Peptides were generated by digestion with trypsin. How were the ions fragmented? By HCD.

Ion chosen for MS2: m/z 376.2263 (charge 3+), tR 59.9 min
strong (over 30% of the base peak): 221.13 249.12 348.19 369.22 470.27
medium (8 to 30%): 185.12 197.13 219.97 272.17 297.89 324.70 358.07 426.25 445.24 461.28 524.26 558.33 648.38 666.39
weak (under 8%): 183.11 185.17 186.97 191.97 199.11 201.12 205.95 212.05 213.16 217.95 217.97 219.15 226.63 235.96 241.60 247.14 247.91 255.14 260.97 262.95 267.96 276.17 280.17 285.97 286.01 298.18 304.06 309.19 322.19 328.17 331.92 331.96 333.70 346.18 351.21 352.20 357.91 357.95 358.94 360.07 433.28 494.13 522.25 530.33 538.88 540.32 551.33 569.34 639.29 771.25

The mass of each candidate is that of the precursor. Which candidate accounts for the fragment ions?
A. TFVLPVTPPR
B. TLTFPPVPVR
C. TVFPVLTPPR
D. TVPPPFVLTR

Final answer: A, TFVLPVTPPR.

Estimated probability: 0.99
Ions assigned: y3 369.22, y4 470.27, b3 348.19, b2 249.12, a2 221.13, b4 461.28, y2 272.17, y6-18^2 324.70, y6-18 648.38, b5 558.33, y6 666.39, y3^2 185.12, internal-PV 197.13, y5 569.34, internal-VT 201.12, y3-17 352.20, a4 433.28, y5-18^2 276.17, internal-VL-28 185.17, a5 530.33, y2-17 255.14, y6^2 333.70, y5-18 551.33, b5-18 540.32, internal-PVT 298.18, y3-18 351.21, internal-FV-28 219.15, internal-TP 199.11, internal-VL 213.16, internal-FV 247.14, y4-18^2 226.63, internal-PVT-18 280.17, internal-VT-18 183.11